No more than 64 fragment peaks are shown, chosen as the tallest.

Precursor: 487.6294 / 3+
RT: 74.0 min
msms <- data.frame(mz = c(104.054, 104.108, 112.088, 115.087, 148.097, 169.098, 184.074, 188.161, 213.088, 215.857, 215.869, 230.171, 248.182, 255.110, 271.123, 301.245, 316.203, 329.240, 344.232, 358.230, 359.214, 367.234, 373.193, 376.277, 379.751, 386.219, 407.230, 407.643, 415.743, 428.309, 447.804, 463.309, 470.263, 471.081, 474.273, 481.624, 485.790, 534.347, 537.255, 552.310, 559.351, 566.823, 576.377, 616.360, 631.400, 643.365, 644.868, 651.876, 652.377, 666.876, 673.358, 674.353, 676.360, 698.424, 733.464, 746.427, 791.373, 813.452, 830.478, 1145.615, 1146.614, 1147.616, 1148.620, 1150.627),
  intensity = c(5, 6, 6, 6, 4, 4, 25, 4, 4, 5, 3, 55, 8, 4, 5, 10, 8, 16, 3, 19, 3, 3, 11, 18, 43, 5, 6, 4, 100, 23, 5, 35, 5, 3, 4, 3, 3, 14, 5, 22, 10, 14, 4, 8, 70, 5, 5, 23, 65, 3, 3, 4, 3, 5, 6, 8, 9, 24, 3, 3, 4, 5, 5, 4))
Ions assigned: b5(2+) (415.743), y4 (631.400), tag ion (230.171), y2 (463.309), b5-17 (813.452), b2 (428.309), b4(2+) (358.230), y1 (376.277), b1 (329.240), y3 (534.347), y8(2+) (566.823), a1 (301.245), b3 (559.351), y4(2+) (316.203), y5 (746.427), R-17 immonium (112.088), b5-17(2+) (407.230), M immonium (104.054), b4-17 (698.424), internal-PA (169.098), internal-DP (213.088), b5 (830.478), prec-18(3+) (481.624)
Candidate: [TMT6plex]-VVMRDPASK[TMT6plex]
Probability correct: 0.99
Lower-ranked matches: n/a
Modifications: a TMT 6/10/11-plex tag on the N-terminus and a TMT 6/10/11-plex tag on K9; Elemental formula: C58[13C]8H115N15[15N]2O17S; Mass error: +5.3 ppm; Bond coverage: 8 of 8; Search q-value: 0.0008; Taxon: Homo sapiens

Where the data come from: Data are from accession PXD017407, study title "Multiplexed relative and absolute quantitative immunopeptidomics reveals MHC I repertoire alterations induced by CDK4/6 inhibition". The sample comes from Homo sapiens. Experimental condition: strain: SK-MEL-28; material: cultured cells; extract: MHC class I immunoprecipitated peptides. Proteolysis was carried out with trypsin. MS/MS on Q Exactive HF, fragmentation by HCD.